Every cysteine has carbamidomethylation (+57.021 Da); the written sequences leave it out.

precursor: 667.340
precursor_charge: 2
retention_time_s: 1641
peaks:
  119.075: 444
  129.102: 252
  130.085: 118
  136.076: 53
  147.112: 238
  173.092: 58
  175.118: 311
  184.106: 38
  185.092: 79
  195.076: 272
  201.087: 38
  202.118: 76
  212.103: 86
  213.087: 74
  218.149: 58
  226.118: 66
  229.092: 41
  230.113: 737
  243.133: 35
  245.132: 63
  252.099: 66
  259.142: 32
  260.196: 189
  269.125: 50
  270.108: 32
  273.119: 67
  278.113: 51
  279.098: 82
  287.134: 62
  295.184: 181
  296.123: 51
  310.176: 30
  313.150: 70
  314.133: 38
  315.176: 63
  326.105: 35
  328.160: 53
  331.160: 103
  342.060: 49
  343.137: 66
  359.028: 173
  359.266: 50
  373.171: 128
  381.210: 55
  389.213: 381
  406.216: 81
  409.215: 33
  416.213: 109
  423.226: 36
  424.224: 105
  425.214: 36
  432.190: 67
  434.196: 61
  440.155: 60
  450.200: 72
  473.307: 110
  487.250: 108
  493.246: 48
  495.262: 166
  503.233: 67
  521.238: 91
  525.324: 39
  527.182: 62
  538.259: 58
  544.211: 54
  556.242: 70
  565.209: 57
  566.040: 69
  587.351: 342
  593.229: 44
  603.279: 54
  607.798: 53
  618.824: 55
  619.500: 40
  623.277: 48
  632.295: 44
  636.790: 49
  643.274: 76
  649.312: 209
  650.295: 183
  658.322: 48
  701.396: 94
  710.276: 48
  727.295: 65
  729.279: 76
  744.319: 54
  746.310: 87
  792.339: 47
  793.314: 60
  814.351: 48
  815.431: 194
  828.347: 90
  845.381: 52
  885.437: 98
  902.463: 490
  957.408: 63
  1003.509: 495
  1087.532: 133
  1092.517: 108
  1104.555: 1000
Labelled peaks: {"147.112": "y1 +K", "260.196": "y2 +I", "359.266": "y3 +V", "473.307": "y4 +N", "587.351": "y5 +N", "701.396": "y6 +N", "815.431": "y7 +N", "902.463": "y8 +S", "1003.509": "y9 +T", "1104.555": "y10 +T", "230.113": "b2 +TQ", "331.160": "b3 +T", "129.102": "y1-18", "130.085": "y1-17", "885.437": "y8-17", "1087.532": "y10-17", "607.798": "y11-18^2", "212.103": "b2-18", "213.087": "b2-17", "313.150": "b3-18", "314.133": "b3-17", "957.408": "b9-18", "202.118": "a2", "658.322": "precursor-18^2", "229.092": "int(NN)", "328.160": "int(NNV)", "343.137": "int(NNN)"}
Potential peptides:
1. TQTTSNNNNVIK 99%
Mods: none | Chemical formula: C53H92N18O22 | Bonds covered: 10 of 11 | Precursor neutral mass: 1332.665 Da | Residues whose order the peaks leave open: T1-Q2

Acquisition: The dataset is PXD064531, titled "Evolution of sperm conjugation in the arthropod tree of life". Experimental condition: organism: Cuerna striata; material: spermatostyles (pooled from several males); extract: SDS-PAGE gel slice, in-gel tryptic digest; fraction: gel slice 2. Cleaved with trypsin. Analysis was carried out on Orbitrap Fusion Lumos.